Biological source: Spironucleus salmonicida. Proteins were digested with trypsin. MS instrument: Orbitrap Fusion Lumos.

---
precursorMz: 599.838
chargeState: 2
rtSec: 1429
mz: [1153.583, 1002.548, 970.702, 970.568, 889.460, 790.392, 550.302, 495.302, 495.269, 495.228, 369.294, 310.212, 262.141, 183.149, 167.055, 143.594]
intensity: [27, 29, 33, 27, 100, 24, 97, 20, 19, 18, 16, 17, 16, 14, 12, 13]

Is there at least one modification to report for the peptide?
The answer is no.

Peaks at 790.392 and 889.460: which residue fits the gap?
Between the peaks lies a gap of 99.068, matching valine (V), for which the residue mass is 99.068.

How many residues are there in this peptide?
The peptide has 11 residues.

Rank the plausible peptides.
  VPIVDNSVIDK (confidence 0.99)

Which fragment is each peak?
262.14 y2 | 790.39 y7 | 889.46 y8 | 1002.55 y9 | 550.30 y10 2+ | 310.21 b3